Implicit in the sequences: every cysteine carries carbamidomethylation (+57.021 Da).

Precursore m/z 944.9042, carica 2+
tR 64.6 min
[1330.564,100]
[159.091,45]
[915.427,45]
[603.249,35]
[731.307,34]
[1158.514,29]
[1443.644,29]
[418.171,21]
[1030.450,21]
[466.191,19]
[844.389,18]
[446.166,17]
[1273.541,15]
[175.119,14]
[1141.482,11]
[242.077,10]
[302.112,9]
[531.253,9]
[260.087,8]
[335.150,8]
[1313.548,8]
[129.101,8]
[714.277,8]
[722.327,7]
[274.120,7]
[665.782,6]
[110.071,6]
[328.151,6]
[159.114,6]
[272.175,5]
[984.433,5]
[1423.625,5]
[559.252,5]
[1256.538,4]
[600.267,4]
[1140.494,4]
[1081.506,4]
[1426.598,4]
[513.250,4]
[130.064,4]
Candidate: GSDWLGDQDAIQHMCR
Match probability: 99%
Competing matches: none found
Mods: only the fixed ones | Chemical formula: C77H117N25O27S2 | Backbone bonds with an ion: 12 of 15 | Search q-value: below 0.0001 | Source protein: Succinate dehydrogenase [ubiquinone] flavoprotein subunit, mitochondrial (TGME49_215590, A0A125YI83) | Protein positions: 141-156 | Taxon: Toxoplasma gondii | Observed mass: 1887.794 Da | Stretches of unproven order: G1-D3, D7-Q8
Fragment assignments: 1330.564 -> y(11) | 159.091 -> Imm-W | 915.427 -> y(7) | 603.249 -> y(4) | 1158.514 -> b(11) | 1443.644 -> y(12) | 418.171 -> a(4) | 1030.450 -> y(8) | 466.191 -> y(3) | 844.389 -> y(6) | 446.166 -> b(4) | 1273.541 -> y(10) | 175.119 -> y(1) | 1141.482 -> b(11)-NH3 | 242.077 -> b(3)-H2O | 302.112 -> DW internal | 531.253 -> a(5) | 260.087 -> b(3) | 335.150 -> y(2) | 1313.548 -> y(11)-NH3 | 714.277 -> y(5)-NH3 | 722.327 -> y(12)^2 | 274.120 -> DW-CO internal | 665.782 -> y(11)^2 | 110.071 -> Imm-H | 1423.625 -> b(13) | 559.252 -> b(5) | 1140.494 -> b(11)-H2O

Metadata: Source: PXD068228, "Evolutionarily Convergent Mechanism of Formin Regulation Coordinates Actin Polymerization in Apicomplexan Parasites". organism=Toxoplasma gondii ME49. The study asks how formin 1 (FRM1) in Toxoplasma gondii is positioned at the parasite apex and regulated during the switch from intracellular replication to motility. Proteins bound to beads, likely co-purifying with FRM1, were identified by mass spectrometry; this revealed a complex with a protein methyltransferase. Experimental condition: strain: ME49; extract: in-gel tryptic digest. The sample was digested using trypsin. The experiment used Orbitrap Eclipse as its mass spectrometer.